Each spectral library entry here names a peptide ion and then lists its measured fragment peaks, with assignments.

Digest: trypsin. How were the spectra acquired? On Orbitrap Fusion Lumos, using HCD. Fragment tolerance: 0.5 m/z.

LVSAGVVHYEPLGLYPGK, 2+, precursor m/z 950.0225
185.14;96 (a2)
187.16;44 (y2-NH3)
204.12;174 (y2)
213.22;90 (b2)
247.05;53
249.03;63
283.14;46
287.13;46
300.27;51 (b3)
301.20;1000 (y3)
302.24;131
312.19;46
315.22;119
330.15;55
348.21;57
353.21;46 (b4-H2O)
400.25;49 (a5)
410.24;71 (b5-H2O)
412.21;71
414.27;58
416.13;45
428.28;55 (b5)
464.26;254 (y4)
465.19;106 (y4 isotope)
509.33;46 (b6-H2O)
516.33;48
527.25;104 (b6)
528.45;53
544.37;69
585.35;56
589.41;53
599.16;54
612.53;50
626.34;50 (b7)
634.58;122 (y6)
637.36;68 (y11++)
638.06;63
662.17;97 (b13++)
687.48;52
735.48;50 (a8)
736.36;68
763.47;126 (b8)
764.52;67 (b8 isotope)
765.50;51
793.32;70
794.39;58
795.45;65
797.62;44
836.44;52
843.70;116
844.59;210 (y8)
845.58;84 (y8 isotope)
910.51;45
915.50;72
916.50;44
926.54;159 (b9)
927.47;62 (b9 isotope)
928.67;46
941.20;79 (p-H2O++)
952.43;48
955.61;44 (y9-H2O)
965.37;59
973.56;212 (y9)
974.52;106 (y9 isotope)
1055.64;335 (b10)
1056.60;200 (b10 isotope)
1057.51;60
1072.71;58
1073.54;95
1074.63;44
1110.67;64
1136.67;112 (y10)
1137.67;106
1142.56;44
1143.66;59
1160.57;62
1228.71;63
1265.75;55 (b12)
1273.74;257 (y11)
1274.71;227 (y11 isotope)
1275.73;66
1322.78;156 (b13)
1323.74;132 (b13 isotope)
1355.88;49
1372.81;114 (y12)
1373.83;80 (y12 isotope)
1387.80;58
1407.93;46
1409.02;59
1435.92;196 (b14)
1436.83;259
1437.79;112
1438.64;60
1529.89;56
1570.93;111 (a15)
1572.04;120
1572.87;52
1598.99;308 (b15)
1599.95;338 (y15)
1600.98;148 (y15 isotope)
Match probability: 0.99

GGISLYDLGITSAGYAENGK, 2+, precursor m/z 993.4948
183.05;239
201.17;235
228.07;234 (b3)
297.10;331 (b4-H2O)
312.19;184
315.13;231 (b4)
318.15;386 (y3)
342.21;275
361.22;284
374.25;177
382.33;260
391.15;187
401.17;184
410.16;220 (b5-H2O)
412.32;208
428.23;248 (b5)
429.25;250 (y4-H2O)
431.27;176
432.28;175
433.18;175
442.16;177
447.03;329 (y4)
456.18;204
459.18;182
478.17;184
479.25;249
486.26;256
498.44;226
518.27;644 (y5)
543.39;177
550.24;175
554.24;177
559.18;252
564.42;226
573.26;379 (b6-H2O)
574.22;289
575.29;196
579.25;178
580.35;233
586.24;238
602.34;188
606.18;182
613.41;180
626.24;245
630.13;215
631.35;219
658.58;196
681.35;242 (y6)
688.28;180 (b7-H2O)
716.61;177
738.46;484 (y7)
763.27;220
777.37;208
781.31;210
786.32;185
791.47;182 (a8 or y8-H2O)
793.18;265
795.24;193
796.41;216
809.48;256 (y8)
825.44;233
846.52;209
862.92;182
876.35;208 (b9)
879.42;188 (y9-NH3)
882.48;717
883.49;194
890.06;178
896.50;430 (y9)
931.39;208
953.15;592
954.29;228
975.48;331
980.49;229 (y10-NH3)
981.57;474
997.51;1000 (y10)
998.44;369 (y10 isotope)
1052.57;345
1053.62;224
1077.67;185
1110.63;256 (y11)
1139.69;283
1167.70;816 (y12)
1168.66;381 (y12 isotope)
1223.78;211
1248.62;820 (b13)
1249.69;620 (b13 isotope)
1250.67;195
1280.70;348 (y13)
1324.82;186
1325.61;195
1387.82;420
1388.71;237
1395.83;364 (y14)
1396.73;250 (y14 isotope)
1427.76;290
1542.72;288
1543.75;235
1558.74;453 (y15)
1559.84;310 (y15 isotope)
Match probability: 0.99

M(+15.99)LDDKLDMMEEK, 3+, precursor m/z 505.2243
169.16;71
215.21;40
231.10;34
233.10;158 (a2)
240.14;38
244.14;80
245.20;40
258.19;119 (y2-H2O)
261.09;50 (b2)
276.17;149 (y2)
281.17;41
282.11;34
282.99;45
284.33;49
298.83;88
299.95;40
300.90;97
320.85;48
326.29;31
341.05;36
347.01;39
359.11;46
360.19;44
369.25;32
387.18;60 (y3-H2O)
390.17;33
392.29;118
401.03;140
405.26;101 (y3)
406.36;50
408.30;34
417.14;106
418.15;32
419.00;117
419.97;60
424.37;32
443.27;31
444.27;50
447.86;33
450.89;36
454.18;35
456.88;34
457.67;37
459.76;158
470.23;40
472.29;88
478.14;104
478.94;49
482.37;76
484.16;1000
485.25;36
487.33;93
489.19;72
490.37;36
496.04;48
499.53;45
500.20;38
510.27;35
512.47;73
513.52;35
520.31;32
522.46;50
536.28;141 (y4)
537.22;48 (y4 isotope)
538.32;32
546.61;34
547.78;31
555.48;50
567.30;37
569.96;131 (y9++)
587.59;48
588.52;47
601.29;34 (b5-H2O)
618.39;68
619.44;45
627.49;312 (y10++)
628.31;66
631.27;32
632.36;34
652.37;50
667.22;191 (y5)
668.34;73 (y5 isotope)
669.37;32
680.35;40
683.72;73
684.52;89 (b11++)
689.06;237
689.89;78
710.35;46
711.31;32
772.41;40
782.38;269 (y6)
783.32;116 (y6 isotope)
784.32;48
847.43;61 (b7)
895.43;174 (y7)
896.48;80 (y7 isotope)
897.47;36
978.45;43 (b8)
979.32;31 (b8 isotope)
Match probability: 0.99